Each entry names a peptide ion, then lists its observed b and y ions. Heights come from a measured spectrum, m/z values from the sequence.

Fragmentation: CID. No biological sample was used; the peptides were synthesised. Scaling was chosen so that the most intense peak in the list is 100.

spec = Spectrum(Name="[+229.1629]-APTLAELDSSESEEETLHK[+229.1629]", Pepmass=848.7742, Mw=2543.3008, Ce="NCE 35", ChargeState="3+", Mz=[257.1710, 301.2073, 313.7130, 364.2368, 376.2757, 398.2601, 428.7581, 493.2794, 499.3078, 513.3347, 557.8007, 601.3167, 612.3918, 626.4187, 665.8380, 683.4290, 709.3541, 727.4664, 752.8701, 810.3835, 812.4716, 856.5090, 866.9255, 925.5556, 931.4468, 966.9654, 985.5516, 1023.5074, 1040.5825, 1074.0312, 1085.0234, 1114.5941, 1122.5576, 1127.6146, 1201.6262, 1214.6466, 1330.6688, 1343.6892, 1417.7008, 1430.7212, 1504.7328, 1559.7638, 1619.7598, 1688.8064, 1732.8439, 1817.8490], rel=[6, 22, 3, 3, 57, 4, 6, 12, 10, 82, 7, 15, 24, 32, 9, 26, 12, 22, 31, 18, 100, 10, 10, 26, 7, 12, 22, 6, 43, 4, 38, 7, 47, 12, 18, 10, 7, 21, 4, 9, 3, 9, 4, 3, 1, 3], assignment=["y_2^2", "b_1", "y_3^2", "y_4^2", "y_1", "b_2", "y_5^2", "y_6^2", "b_3", "y_2", "y_7^2", "y_8^2", "b_4", "y_3", "y_9^2", "b_5", "y_10^2", "y_4", "y_11^2", "y_12^2", "b_6", "y_5", "y_13^2", "b_7", "y_14^2", "y_15^2", "y_6", "y_16^2", "b_8", "y_17^2", "b_18^2", "y_7", "y_18^2", "b_9", "y_8", "b_10", "y_9", "b_11", "y_10", "b_12", "y_11", "b_13", "y_12", "b_14", "y_13", "b_15"])

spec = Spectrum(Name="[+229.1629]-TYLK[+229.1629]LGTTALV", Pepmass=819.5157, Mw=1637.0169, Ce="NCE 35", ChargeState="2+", Mz=[331.2179, 494.2812, 539.3572, 567.8680, 607.3653, 618.3918, 654.4105, 668.9156, 674.4083, 704.4342, 760.9763, 964.6232, 1031.6663, 1077.7073, 1134.7288, 1144.7502, 1235.7764, 1307.8136, 1407.8612], rel=[2, 3, 7, 7, 3, 13, 4, 28, 1, 100, 74, 4, 4, 3, 2, 2, 2, 3, 1], assignment=["b_1", "b_2", "b_5^2", "b_6^2", "b_3", "b_7^2", "y_10^2", "b_8^2", "y_7", "b_9^2", "b_10^2", "b_4", "y_8", "b_5", "b_6", "y_9", "b_7", "y_10", "b_9"])

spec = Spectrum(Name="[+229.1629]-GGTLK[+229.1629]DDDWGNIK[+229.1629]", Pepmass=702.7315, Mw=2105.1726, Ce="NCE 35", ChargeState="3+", Mz=[376.2757, 445.2608, 458.3050, 489.3598, 515.8185, 558.3448, 573.3320, 603.4027, 630.8455, 660.4242, 723.8851, 752.3958, 774.9247, 809.4173, 831.4668, 846.5035, 865.9594, 881.9906, 910.5013, 961.5305, 1030.6298, 1076.5574, 1145.6566, 1191.5844, 1260.6836], rel=[10, 1, 4, 5, 30, 1, 57, 4, 100, 10, 5, 5, 1, 13, 3, 55, 8, 2, 2, 24, 2, 13, 1, 2, 3], assignment=["y_1", "b_3", "b_5^2", "y_2", "b_6^2", "b_4", "b_7^2", "y_3", "b_8^2", "y_4", "b_9^2", "b_10^2", "y_9^2", "b_11^2", "y_10^2", "y_5", "b_12^2", "y_11^2", "y_12^2", "y_6", "b_6", "y_7", "b_7", "y_8", "b_8"])

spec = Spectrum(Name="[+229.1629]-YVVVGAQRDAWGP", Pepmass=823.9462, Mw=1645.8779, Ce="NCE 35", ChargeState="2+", Mz=[359.1714, 393.2336, 430.2085, 492.3019, 528.7647, 551.8322, 591.3704, 609.3456, 644.8642, 690.4388, 701.3365, 737.9039, 747.4603, 766.4146, 829.3951, 900.4323, 946.5559, 957.4537, 1056.5221, 1102.6571, 1155.5906, 1217.6840, 1254.6589, 1288.7211, 1474.8004, 1531.8219], rel=[1, 36, 1, 44, 1, 7, 53, 85, 28, 43, 6, 58, 19, 100, 1, 11, 7, 59, 50, 2, 46, 4, 33, 8, 4, 1], assignment=["y_3", "b_1", "y_4", "b_2", "y_10^2", "b_8^2", "b_3", "b_9^2", "b_10^2", "b_4", "y_6", "b_11^2", "b_5", "b_12^2", "y_7", "y_8", "b_7", "y_9", "y_10", "b_8", "y_11", "b_9", "y_12", "b_10", "b_11", "b_12"])

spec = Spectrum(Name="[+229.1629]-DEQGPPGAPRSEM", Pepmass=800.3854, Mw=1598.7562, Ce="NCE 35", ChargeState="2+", Mz=[345.1971, 374.1763, 471.2291, 474.2397, 522.2341, 602.2983, 617.8225, 619.2868, 659.3198, 661.3386, 690.3239, 725.8598, 747.3454, 756.3726, 844.3982, 853.4253, 910.4468, 941.4509, 981.4839, 998.4724, 1078.5366, 1126.5310, 1255.5736], rel=[82, 2, 4, 58, 2, 71, 40, 50, 73, 29, 7, 100, 10, 16, 14, 3, 25, 37, 71, 35, 3, 13, 16], assignment=["b_1", "y_7^2", "y_9^2", "b_2", "y_4", "b_3", "b_10^2", "y_5", "b_4", "b_11^2", "y_6", "b_12^2", "y_7", "b_5", "y_8", "b_6", "b_7", "y_9", "b_8", "y_10", "b_9", "y_11", "y_12"])

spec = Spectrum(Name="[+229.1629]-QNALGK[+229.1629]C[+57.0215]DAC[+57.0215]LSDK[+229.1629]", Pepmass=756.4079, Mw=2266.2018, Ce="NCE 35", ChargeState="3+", Mz=[358.2288, 376.2757, 472.2717, 491.3027, 535.8398, 543.3088, 578.3347, 615.8551, 656.3929, 673.3685, 691.4188, 708.8871, 713.4144, 777.9047, 788.9025, 806.4154, 845.4445, 851.4494, 862.9574, 888.9605, 898.4760, 922.4865, 946.4739, 955.4974, 1037.5134, 1070.6722, 1197.5441, 1345.7299], rel=[4, 26, 4, 3, 3, 6, 10, 3, 7, 100, 8, 9, 2, 2, 14, 13, 9, 5, 8, 5, 9, 34, 54, 21, 2, 1, 2, 1], assignment=["b_1", "y_1", "b_2", "y_2", "b_6^2", "b_3", "y_3", "b_7^2", "b_4", "b_8^2", "y_4", "b_9^2", "b_5", "y_9^2", "b_10^2", "y_10^2", "b_11^2", "y_5", "y_11^2", "b_12^2", "y_12^2", "y_6", "b_13^2", "y_13^2", "y_7", "b_6", "y_8", "b_8"])

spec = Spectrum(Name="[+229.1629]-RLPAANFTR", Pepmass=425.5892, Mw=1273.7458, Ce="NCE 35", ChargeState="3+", Mz=[175.1190, 193.6393, 212.1212, 250.1813, 269.1426, 276.1666, 298.7077, 334.2263, 340.1797, 369.7448, 386.2713, 388.7061, 426.7663, 445.2481, 499.3554, 500.3005, 537.2780, 550.8243, 596.4081, 608.3151, 667.4453, 679.3522, 738.4824, 776.4050, 852.5253, 889.4890, 999.5937], rel=[38, 35, 1, 9, 2, 22, 5, 15, 9, 22, 10, 14, 5, 3, 5, 53, 89, 100, 1, 56, 3, 16, 3, 24, 7, 4, 1], assignment=["y_1", "b_1^2", "y_3^2", "b_2^2", "y_4^2", "y_2", "b_3^2", "b_4^2", "y_6^2", "b_5^2", "b_1", "y_7^2", "b_6^2", "y_8^2", "b_2", "b_7^2", "y_4", "b_8^2", "b_3", "y_5", "b_4", "y_6", "b_5", "y_7", "b_6", "y_8", "b_7"])

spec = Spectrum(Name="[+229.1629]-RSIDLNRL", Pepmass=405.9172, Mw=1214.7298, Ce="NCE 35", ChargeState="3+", Mz=[193.6393, 237.1553, 315.6821, 351.2108, 386.2713, 464.7743, 473.3033, 515.3300, 630.3569], rel=[6, 6, 9, 100, 25, 12, 12, 38, 9], assignment=["b_1^2", "b_2^2", "y_5^2", "b_4^2", "b_1", "b_6^2", "b_2", "y_4", "y_5"])

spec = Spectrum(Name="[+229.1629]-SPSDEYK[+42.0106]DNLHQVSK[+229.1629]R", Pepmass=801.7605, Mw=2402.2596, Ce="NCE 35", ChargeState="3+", Mz=[266.6920, 317.2022, 359.7423, 414.2550, 423.7716, 492.3010, 501.2870, 532.3768, 539.7664, 548.8431, 597.2798, 605.8645, 616.3140, 619.4089, 654.3013, 663.3780, 710.8433, 718.4773, 745.3566, 748.4308, 829.9624, 843.4020, 846.5359, 892.9363, 894.4837, 908.4199, 936.4523, 951.9972, 983.5948, 995.5132, 1044.0396, 1078.5254, 1096.6788, 1115.0812, 1193.5524, 1210.7218, 1307.5953, 1325.7487, 1420.6793, 1557.7383], rel=[2, 18, 3, 3, 3, 14, 6, 4, 4, 6, 18, 90, 56, 14, 5, 10, 8, 17, 20, 19, 27, 17, 17, 8, 82, 12, 2, 5, 19, 6, 100, 19, 6, 28, 49, 11, 7, 5, 10, 1], assignment=["y_2^2", "b_1", "y_4^2", "b_2", "y_5^2", "y_6^2", "b_3", "y_2", "b_7^2", "y_7^2", "b_8^2", "y_8^2", "b_4", "y_3", "b_9^2", "y_9^2", "b_10^2", "y_4", "b_5", "y_10^2", "y_11^2", "b_12^2", "y_5", "b_13^2", "y_12^2", "b_6", "b_14^2", "y_13^2", "y_6", "y_14^2", "y_15^2", "b_7", "y_7", "b_15^2", "b_8", "y_8", "b_9", "y_9", "b_10", "b_11"])

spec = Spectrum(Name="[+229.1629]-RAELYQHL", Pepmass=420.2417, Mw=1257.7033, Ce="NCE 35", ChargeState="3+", Mz=[132.1019, 269.1608, 293.6791, 350.2212, 431.7528, 495.7821, 560.2827, 564.3116, 673.3668, 862.4984, 990.5570], rel=[2, 6, 5, 2, 4, 100, 2, 38, 1, 2, 2], assignment=["y_1", "y_2", "b_3^2", "b_4^2", "b_5^2", "b_6^2", "y_4", "b_7^2", "y_5", "b_5", "b_6"])

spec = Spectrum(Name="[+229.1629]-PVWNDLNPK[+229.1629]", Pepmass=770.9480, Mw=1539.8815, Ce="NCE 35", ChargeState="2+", Mz=[376.2757, 426.2914, 473.3285, 587.3714, 612.3707, 700.4555, 726.4136, 815.4824, 841.4406, 929.5254, 954.5247, 1068.5675, 1115.6046, 1165.6204, 1214.6731], rel=[14, 24, 95, 12, 15, 69, 17, 11, 100, 21, 19, 62, 25, 2, 4], assignment=["y_1", "b_2", "y_2", "y_3", "b_3", "y_4", "b_4", "y_5", "b_5", "y_6", "b_6", "b_7", "y_7", "b_8", "y_8"])

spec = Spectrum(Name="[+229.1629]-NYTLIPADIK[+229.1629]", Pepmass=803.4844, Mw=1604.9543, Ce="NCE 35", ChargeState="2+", Mz=[344.2131, 376.2757, 489.3598, 507.2765, 604.3867, 608.3242, 675.4238, 721.4082, 772.4766, 834.4922, 885.5607, 931.5450, 998.6448, 1002.5822, 1099.6924, 1117.6091, 1230.6931, 1262.7557], rel=[7, 20, 61, 9, 6, 16, 3, 45, 100, 61, 15, 1, 8, 3, 10, 30, 6, 4], assignment=["b_1", "y_1", "y_2", "b_2", "y_3", "b_3", "y_4", "b_4", "y_5", "b_5", "y_6", "b_6", "y_7", "b_7", "y_8", "b_8", "b_9", "y_9"])

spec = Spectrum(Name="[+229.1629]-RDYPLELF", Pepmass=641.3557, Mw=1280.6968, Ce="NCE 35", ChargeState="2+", Mz=[279.1703, 381.2108, 386.2713, 437.7528, 501.2982, 502.2741, 558.8162, 618.3497, 664.3616, 781.4131, 874.4984, 1003.5410, 1116.6251], rel=[4, 4, 2, 11, 25, 100, 53, 7, 6, 17, 5, 17, 3], assignment=["y_2", "b_4^2", "b_1", "b_5^2", "b_2", "b_6^2", "b_7^2", "y_5", "b_3", "y_6", "b_5", "b_6", "b_7"])

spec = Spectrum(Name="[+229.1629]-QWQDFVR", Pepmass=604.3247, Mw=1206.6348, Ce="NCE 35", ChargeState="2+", Mz=[175.1190, 274.1874, 358.2288, 421.2558, 536.2827, 544.3081, 664.3413, 672.3667, 787.3936, 850.4206, 934.4620, 1033.5304], rel=[4, 1, 12, 76, 3, 6, 4, 8, 100, 18, 18, 15], assignment=["y_1", "y_2", "b_1", "y_3", "y_4", "b_2", "y_5", "b_3", "b_4", "y_6", "b_5", "b_6"])